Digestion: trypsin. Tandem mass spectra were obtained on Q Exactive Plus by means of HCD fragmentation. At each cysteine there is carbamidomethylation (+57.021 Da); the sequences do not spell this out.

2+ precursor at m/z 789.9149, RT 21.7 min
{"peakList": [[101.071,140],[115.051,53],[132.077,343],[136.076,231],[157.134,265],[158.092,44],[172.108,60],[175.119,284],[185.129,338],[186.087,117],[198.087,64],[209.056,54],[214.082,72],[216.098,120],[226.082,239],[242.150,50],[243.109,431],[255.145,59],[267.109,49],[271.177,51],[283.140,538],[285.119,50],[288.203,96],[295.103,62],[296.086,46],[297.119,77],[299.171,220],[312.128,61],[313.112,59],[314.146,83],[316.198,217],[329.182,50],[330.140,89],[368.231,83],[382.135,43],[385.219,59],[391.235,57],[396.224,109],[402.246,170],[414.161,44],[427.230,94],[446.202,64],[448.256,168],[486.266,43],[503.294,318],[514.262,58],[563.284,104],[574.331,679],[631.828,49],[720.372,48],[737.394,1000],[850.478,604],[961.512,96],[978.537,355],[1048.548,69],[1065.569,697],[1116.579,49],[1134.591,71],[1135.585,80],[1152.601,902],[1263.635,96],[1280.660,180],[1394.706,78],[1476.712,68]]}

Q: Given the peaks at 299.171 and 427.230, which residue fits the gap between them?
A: With a residue mass of 128.059, glutamine (Q) matches the gap of 128.059.

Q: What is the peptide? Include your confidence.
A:
- LANQSSQLYATNLR	very high, 99%

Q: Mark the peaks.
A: 175.119 y1+; 288.203 y2+; 402.246 y3+; 503.294 y4+; 574.331 y5+; 737.394 y6+; 850.478 y7+; 978.537 y8+; 1065.569 y9+; 1152.601 y10+; 1280.660 y11+; 1394.706 y12+; 185.129 b2+; 299.171 b3+; 427.230 b4+; 514.262 b5+; 158.092 y1-NH3+; 385.219 y3-NH3+; 486.266 y4-NH3+; 720.372 y6-NH3+; 961.512 y8-NH3+; 1048.548 y9-NH3+; 1134.591 y10-H2O+; 1135.585 y10-NH3+; 1263.635 y11-NH3+; 631.828 y11-H2O++; 157.134 a2+; 271.177 a3+; 186.087 AN internal; 198.087 QS-H2O internal; 216.098 QS internal; 242.150 QL internal; 243.109 NQ internal; 312.128 NQS-H2O internal; 314.146 ANQ internal; 329.182 SQL internal; 330.140 NQS internal; 101.071 imm. Q; 136.076 imm. Y

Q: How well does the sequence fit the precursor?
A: The calculated m/z equals 789.9154; accordingly, the error equals -0.6 ppm.